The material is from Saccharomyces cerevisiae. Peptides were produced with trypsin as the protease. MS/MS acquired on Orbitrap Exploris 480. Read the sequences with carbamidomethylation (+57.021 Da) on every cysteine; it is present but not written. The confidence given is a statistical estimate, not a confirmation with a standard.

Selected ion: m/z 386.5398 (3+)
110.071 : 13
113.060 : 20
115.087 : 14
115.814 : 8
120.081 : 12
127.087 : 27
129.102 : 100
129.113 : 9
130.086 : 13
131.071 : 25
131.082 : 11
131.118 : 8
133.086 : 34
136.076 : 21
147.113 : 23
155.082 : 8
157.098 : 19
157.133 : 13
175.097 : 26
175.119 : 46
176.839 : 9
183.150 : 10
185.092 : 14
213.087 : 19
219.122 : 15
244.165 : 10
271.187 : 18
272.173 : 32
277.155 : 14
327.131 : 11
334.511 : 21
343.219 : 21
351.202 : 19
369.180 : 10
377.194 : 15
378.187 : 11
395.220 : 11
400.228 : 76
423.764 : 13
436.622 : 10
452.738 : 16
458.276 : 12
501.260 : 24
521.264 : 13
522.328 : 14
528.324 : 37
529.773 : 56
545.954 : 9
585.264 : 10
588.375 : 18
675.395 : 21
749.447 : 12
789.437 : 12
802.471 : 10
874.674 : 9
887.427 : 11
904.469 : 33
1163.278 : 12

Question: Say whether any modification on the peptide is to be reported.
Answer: The answer is no.

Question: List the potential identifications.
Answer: VGPDNFKPQR - 99%

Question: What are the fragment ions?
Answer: 120.081 immonium F, 127.087 int GP-CO, 129.102 a2, 129.113 immonium R, 155.082 int GP, 157.098 b2, 175.119 y1, 185.092 int PD-CO, 213.087 int PD, 327.131 int PDN, 334.511 y8^3, 369.180 b4, 395.220 y6^2, 400.228 y3, 452.738 y7^2, 501.260 y8^2, 521.264 y9-NH3^2, 528.324 y4, 529.773 y9^2, 675.395 y5, 789.437 y6, 887.427 y7-NH3, 904.469 y7